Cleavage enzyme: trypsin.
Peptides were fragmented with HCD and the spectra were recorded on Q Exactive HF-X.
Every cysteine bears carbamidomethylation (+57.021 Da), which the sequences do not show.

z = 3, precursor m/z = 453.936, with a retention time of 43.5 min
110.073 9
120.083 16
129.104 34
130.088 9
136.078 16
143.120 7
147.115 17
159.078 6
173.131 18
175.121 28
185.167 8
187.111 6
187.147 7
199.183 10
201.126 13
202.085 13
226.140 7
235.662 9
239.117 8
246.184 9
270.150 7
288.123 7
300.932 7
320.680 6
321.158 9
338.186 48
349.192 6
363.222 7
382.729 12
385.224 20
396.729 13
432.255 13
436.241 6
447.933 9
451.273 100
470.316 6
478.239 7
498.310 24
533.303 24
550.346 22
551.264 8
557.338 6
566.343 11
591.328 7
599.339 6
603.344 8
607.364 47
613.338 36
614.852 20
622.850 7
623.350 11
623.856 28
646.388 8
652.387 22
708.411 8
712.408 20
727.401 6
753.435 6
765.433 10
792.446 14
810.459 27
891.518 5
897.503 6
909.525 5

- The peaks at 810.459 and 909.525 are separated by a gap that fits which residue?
  The separation is 99.066, consistent with valine (V) at residue mass 99.068.

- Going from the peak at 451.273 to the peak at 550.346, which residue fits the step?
  Spacing 99.073 -> valine (V), residue mass 99.068.

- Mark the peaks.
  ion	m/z
y3+	451.273
y2+	338.186
y5+	607.364
y11++	623.856
y1+	175.121
b8+	810.459
b4+	498.310
y4+	550.346
b6+	652.387
y11-H2O++	614.852
b3+	385.224
imm. Y	136.078
b8-H2O+	792.446
a2+	201.126
b8-H2O++	396.729
y10++	566.343
y7+	765.433
y2-NH3+	321.158
precursor-H2O+++	447.933
y6+	708.411
y3++	226.140
y10-H2O++	557.338
a4+	470.316
int. GT	159.078
b7+	753.435
b9+	909.525
b9-H2O+	891.518

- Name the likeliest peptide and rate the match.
  LDRLPGTGVIYR
How sure: firm, 99%